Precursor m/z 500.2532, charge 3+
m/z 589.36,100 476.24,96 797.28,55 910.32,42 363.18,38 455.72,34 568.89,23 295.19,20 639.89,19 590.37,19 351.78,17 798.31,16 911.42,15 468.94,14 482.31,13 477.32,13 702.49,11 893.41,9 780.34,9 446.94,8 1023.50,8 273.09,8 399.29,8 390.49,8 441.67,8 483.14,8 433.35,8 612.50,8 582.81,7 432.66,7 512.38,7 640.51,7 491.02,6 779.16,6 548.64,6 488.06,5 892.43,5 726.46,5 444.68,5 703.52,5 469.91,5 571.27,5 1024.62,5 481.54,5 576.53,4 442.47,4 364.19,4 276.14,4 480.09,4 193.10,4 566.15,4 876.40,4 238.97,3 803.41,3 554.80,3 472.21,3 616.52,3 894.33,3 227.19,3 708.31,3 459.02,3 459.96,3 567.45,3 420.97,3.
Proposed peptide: GYNFEDAILISEK
Certainty: secure, 99%
Chemical formula: C68H103N15O23
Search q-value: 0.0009
Measured neutral mass: 1497.738 Da
Stretches of unproven order: G1-Y2, D6-A7, E12-K13
Fragment annotation: 193.10 [a2]; 276.14 [y2]; 295.19 [y5^2]; 351.78 [y6^2]; 363.18 [y3]; 364.19 [y3 M+1]; 399.29 [b7^2]; 444.68 [y8^2]; 446.94 [b8-18^2]; 455.72 [b8^2]; 476.24 [y4]; 477.32 [y4 M+1]; 482.31 [b4]; 512.38 [b9^2]; 568.89 [b10^2]; 582.81 [y10^2]; 589.36 [y5]; 590.37 [y5 M+1]; 639.89 [y11^2]; 702.49 [y6]; 703.52 [y6 M+1]; 708.31 [b6-18]; 797.28 [b7]; 798.31 [b7 M+1]; 892.43 [b8-18]; 893.41 [b8-17]; 894.33 [b8-17 M+1]; 910.32 [b8]; 911.42 [b8 M+1]; 1023.50 [b9]; 1024.62 [b9 M+1]

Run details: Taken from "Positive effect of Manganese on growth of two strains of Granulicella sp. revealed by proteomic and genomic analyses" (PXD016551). Sample origin: Granulicella sp. Protein cleavage by trypsin. Fragmentation by CID; spectra measured on LTQ Orbitrap Velos. Fragment tolerance: 0.5 m/z.